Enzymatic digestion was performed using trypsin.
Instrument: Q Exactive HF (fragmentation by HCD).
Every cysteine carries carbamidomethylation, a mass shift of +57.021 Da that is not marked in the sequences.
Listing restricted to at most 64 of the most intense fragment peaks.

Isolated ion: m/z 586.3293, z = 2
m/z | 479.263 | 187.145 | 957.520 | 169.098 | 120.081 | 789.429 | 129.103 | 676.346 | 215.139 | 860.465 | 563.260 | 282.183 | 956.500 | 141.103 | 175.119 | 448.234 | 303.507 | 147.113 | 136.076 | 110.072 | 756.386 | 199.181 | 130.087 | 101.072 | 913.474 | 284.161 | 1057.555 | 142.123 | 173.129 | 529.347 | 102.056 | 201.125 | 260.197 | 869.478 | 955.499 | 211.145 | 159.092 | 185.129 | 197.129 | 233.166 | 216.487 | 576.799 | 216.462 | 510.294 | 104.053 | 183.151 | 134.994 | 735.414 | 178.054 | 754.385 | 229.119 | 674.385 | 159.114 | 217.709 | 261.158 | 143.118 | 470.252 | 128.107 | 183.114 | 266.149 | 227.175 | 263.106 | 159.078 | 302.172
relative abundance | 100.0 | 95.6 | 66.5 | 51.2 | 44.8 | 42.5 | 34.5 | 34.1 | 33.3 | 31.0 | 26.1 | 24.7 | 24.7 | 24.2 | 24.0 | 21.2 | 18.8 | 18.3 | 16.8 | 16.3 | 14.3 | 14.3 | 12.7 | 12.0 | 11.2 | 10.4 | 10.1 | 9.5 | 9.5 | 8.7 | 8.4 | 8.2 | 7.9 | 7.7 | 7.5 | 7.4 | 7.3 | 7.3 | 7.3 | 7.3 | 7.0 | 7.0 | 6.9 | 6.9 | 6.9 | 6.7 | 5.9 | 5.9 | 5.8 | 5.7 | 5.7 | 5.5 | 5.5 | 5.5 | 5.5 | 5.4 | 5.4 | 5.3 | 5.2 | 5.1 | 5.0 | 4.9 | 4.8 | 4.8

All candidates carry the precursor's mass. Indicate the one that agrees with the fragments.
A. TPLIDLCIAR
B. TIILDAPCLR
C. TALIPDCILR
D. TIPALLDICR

D; TIPALLDICR. Matched b and y ions per candidate: 2 for A, 5 for B, 2 for C and 9 for D.

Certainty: 0.99
Ions assigned:
141.103: int PA-CO
169.098: int PA
175.119: y1
183.151: int IP-CO
185.129: int AL
187.145: a2
197.129: b2-H2O
199.181: int LL-CO
201.125: int LD-CO
211.145: int IP
215.139: b2
227.175: int LL
229.119: int LD
282.183: int IPA
448.234: y3
479.263: y8(2+)
510.294: int PALLD
563.260: y4
676.346: y5
789.429: y6
860.465: y7
957.520: y8